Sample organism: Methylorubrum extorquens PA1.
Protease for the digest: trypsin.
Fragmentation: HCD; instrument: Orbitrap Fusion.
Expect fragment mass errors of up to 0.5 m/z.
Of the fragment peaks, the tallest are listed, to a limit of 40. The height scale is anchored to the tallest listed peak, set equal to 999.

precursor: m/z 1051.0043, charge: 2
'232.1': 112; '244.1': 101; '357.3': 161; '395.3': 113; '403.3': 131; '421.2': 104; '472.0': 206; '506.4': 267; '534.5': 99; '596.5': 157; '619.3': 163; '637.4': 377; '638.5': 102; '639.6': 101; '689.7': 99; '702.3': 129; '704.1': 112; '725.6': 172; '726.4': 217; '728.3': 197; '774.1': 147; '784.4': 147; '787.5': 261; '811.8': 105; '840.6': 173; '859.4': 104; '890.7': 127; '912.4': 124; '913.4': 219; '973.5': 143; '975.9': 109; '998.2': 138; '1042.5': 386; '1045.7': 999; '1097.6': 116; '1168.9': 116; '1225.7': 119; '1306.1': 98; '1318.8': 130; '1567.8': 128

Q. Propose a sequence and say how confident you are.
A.
1) GVTYLLNDQEKDGSWYGR: 0.99

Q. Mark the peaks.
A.
y2+: 232.1
y3+: 395.3
y6+: 725.6
y7+: 840.6
y9+: 1097.6
y10+: 1225.7
y12++: 728.3
y13+: 1567.8
y13++: 784.4
b4+: 421.2
b5+: 534.5
b4-H2O+: 403.3
b8-NH3+: 859.4
a5+: 506.4

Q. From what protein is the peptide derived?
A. Squalene--hopene cyclase (shc, A0A1S1NYH7), residues 499 to 516.

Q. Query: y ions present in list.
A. y2, y3, y6, y7, y9, y10, y12 and y13.

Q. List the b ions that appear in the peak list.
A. b4 and b5.